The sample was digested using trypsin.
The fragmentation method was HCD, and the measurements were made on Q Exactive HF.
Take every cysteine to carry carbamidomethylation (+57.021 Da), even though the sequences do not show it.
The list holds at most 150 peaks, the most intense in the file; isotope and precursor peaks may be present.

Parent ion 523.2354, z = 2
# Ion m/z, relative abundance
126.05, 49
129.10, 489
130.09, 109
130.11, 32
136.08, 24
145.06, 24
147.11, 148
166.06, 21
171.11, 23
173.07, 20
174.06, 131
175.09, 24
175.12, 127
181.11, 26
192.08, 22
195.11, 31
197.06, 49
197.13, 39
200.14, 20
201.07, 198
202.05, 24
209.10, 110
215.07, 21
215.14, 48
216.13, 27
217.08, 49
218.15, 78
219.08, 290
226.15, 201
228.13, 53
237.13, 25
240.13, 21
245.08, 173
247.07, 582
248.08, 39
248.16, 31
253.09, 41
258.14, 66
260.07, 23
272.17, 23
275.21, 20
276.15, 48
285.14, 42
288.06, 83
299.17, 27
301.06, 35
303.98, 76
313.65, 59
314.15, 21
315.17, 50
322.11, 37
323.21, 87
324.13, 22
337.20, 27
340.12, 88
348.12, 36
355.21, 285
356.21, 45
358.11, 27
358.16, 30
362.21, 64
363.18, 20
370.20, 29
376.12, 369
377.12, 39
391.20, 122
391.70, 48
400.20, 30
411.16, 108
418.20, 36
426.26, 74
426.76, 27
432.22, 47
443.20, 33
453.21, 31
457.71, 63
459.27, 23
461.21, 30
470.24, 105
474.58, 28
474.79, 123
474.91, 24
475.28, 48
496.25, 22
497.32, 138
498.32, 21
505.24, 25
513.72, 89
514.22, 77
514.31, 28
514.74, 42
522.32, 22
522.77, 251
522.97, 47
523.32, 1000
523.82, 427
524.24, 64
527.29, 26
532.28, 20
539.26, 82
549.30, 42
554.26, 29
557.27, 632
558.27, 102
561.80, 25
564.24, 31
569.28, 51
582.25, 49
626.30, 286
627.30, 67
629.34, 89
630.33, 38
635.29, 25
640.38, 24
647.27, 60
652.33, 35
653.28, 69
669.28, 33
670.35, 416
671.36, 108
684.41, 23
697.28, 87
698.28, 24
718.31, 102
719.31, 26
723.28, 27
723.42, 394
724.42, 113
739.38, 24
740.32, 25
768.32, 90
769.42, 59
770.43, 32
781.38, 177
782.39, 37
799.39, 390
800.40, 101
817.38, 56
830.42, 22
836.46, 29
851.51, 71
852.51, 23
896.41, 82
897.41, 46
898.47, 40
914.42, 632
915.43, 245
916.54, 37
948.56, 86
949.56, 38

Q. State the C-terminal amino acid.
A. Lysine [K].

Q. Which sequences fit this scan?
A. MDEISDHAK
Probability correct: 0.99

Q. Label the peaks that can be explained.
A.
- 147.11: y1+
- 218.15: y2+
- 355.21: y3+
- 470.24: y4+
- 557.27: y5+
- 670.35: y6+
- 799.39: y7+
- 400.20: y7++
- 914.42: y8+
- 457.71: y8++
- 247.07: b2+
- 376.12: b3+
- 129.10: y1-H2O+
- 130.09: y1-NH3+
- 200.14: y2-H2O+
- 337.20: y3-H2O+
- 453.21: y4-NH3+
- 539.26: y5-H2O+
- 652.33: y6-H2O+
- 781.38: y7-H2O+
- 391.20: y7-H2O++
- 896.41: y8-H2O+
- 358.11: b3-H2O+
- 219.08: a2+
- 348.12: a3+
- 181.11: internal-HA-CO
- 209.10: internal-HA
- 217.08: internal-DE-CO
- 245.08: internal-DE
- 253.09: internal-DH
- 324.13: internal-DHA
- 358.16: internal-DEI
- 411.16: internal-SDHA
- 130.11: y1-H2O+ iso1
- 248.08: b2+ iso1
- 356.21: y3+ iso1
- 377.12: b3+ iso1
- 391.70: y7-H2O++ iso1
- 558.27: y5+ iso1
- 671.36: y6+ iso1
- 782.39: y7-H2O+ iso1
- 800.40: y7+ iso1
- 897.41: y8-H2O+ iso1
- 915.43: y8+ iso1

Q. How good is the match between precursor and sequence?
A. A theoretical m/z of 523.2346 puts the error at +1.6 ppm.

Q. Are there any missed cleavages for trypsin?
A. None present.